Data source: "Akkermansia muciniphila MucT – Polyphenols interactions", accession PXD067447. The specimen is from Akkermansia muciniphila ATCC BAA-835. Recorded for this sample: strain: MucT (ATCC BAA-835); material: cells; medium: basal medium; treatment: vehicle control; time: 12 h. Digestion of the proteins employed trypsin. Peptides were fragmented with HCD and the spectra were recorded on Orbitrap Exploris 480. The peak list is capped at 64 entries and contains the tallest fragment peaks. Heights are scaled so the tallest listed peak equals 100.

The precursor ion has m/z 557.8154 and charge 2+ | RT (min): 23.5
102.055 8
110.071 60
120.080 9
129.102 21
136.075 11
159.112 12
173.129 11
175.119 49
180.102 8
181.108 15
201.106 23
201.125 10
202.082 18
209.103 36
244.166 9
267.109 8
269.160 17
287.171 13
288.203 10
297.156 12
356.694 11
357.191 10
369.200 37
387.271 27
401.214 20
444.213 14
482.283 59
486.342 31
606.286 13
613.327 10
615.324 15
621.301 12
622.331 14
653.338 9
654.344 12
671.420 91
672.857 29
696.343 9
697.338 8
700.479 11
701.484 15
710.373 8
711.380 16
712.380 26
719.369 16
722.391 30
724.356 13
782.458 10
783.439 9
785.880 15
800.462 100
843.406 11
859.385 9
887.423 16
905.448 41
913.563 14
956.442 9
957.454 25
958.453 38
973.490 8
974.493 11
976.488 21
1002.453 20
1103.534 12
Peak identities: 175.119 is y1 +R, 288.203 is y2 +I, 387.271 is y3 +V, 486.342 is y4 +V, 671.420 is y6 +NA, 800.462 is y7 +E, 202.082 is b3 +GGS, 444.213 is b5 +LE, 782.458 is y7-H2O, 783.439 is y7-NH3, 297.156 is b4-H2O, 102.055 is imm. E
Candidate: GGSLENAVVIR, very strong, 99%
PTMs: none | Chemical formula: C47H83N15O16 | Theoretical neutral mass: 1113.6142 Da | Share of listed intensity explained: 29% | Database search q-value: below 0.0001 | Protein's organism: Akkermansia muciniphila